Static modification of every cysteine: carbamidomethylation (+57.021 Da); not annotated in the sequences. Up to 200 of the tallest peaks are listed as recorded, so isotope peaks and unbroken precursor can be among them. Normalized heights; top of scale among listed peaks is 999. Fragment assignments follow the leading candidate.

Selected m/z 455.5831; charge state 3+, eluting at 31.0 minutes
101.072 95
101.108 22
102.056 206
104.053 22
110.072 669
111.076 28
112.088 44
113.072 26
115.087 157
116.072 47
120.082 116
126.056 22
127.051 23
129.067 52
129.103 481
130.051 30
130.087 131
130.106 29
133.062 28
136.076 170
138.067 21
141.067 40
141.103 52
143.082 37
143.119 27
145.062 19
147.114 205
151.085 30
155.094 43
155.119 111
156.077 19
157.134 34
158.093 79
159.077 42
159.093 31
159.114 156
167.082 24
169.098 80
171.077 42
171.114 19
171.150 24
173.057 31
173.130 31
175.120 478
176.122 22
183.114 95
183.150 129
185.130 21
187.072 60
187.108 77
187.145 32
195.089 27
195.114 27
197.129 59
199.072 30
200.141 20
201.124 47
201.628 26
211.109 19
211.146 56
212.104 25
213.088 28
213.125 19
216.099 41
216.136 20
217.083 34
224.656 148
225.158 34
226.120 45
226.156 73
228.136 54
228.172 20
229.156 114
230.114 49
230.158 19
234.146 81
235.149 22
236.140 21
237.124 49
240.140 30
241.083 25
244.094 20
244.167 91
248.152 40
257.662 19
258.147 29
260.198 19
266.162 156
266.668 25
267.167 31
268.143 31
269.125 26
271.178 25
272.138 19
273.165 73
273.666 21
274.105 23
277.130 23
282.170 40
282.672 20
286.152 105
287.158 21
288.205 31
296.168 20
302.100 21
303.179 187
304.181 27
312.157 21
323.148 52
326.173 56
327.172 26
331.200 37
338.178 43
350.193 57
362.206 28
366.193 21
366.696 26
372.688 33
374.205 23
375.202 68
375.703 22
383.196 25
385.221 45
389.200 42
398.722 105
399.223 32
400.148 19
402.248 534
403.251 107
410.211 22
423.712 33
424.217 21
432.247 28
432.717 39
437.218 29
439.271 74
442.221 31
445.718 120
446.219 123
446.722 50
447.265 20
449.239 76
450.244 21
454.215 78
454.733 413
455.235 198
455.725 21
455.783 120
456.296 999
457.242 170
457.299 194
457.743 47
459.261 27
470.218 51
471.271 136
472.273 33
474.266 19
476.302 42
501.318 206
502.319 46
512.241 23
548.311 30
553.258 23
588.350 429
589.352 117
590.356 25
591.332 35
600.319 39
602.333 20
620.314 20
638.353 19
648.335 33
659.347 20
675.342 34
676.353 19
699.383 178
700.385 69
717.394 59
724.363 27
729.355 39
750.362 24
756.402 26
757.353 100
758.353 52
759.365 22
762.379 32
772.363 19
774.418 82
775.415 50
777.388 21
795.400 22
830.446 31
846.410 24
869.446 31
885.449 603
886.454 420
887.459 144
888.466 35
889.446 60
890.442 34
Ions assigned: 110.072: Imm-H; 402.248: y3; 175.120: y1; 588.350: y5; 102.056: Imm-E; 501.318: y4; 303.179: y2; 699.383: y6-H2O; 266.162: b2; 589.352: y5 13C; 403.251: y3 13C; 286.152: y2-NH3; 101.072: Imm-Q; 774.418: y7; 158.093: y1-NH3; 700.385: y6-H2O 13C; 889.446: y8; 717.394: y6; 350.193: y6-H2O++; 326.173: internal PLD; 775.415: y7 13C; 502.319: y4 13C; 385.221: y3-NH3; 112.088: Imm-R-NH3; 476.302: b4; 389.200: b7++; 248.152: b2-H2O; 432.717: b8++; 591.332: b5; 890.442: y8 13C; 423.712: b8-H2O++; 267.167: b2 13C; 111.076: Imm-H 13C; 304.181: y2 13C; 756.402: y7-H2O; 201.628: y3++; 383.196: internal PLDG; 590.356: y5 13C2; 846.410: b8-H2O; 512.241: internal PLDGE; 274.105: internal GES; 176.122: y1 13C; 101.108: Imm-K; 777.388: b7; 302.100: internal DGE; 424.217: b8-H2O++ 13C; 287.158: y2-NH3 13C; 296.168: b5++
Match: HKPLDGESVVQR
Certainty: 99%
Mods: none; Formula: C58H97N19O19; Monoisotopic mass: 1363.7208 Da; Precursor error: +4.9 ppm; Backbone bonds with an ion: 9 of 11; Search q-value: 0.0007; Taxon: Candida albicans; Neutral mass: 1363.727 Da; Peptide ends: one end was not made by the enzyme

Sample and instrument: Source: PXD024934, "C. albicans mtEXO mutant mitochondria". The sample under study is from Candida albicans. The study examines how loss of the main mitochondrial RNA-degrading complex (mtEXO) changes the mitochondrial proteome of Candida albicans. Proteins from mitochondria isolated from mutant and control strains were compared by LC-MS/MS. The sample: material: isolated mitochondria; extract: FASP trypsin digest. Proteins were digested with trypsin. Precursors were fragmented using HCD; instrument: LTQ Orbitrap Elite.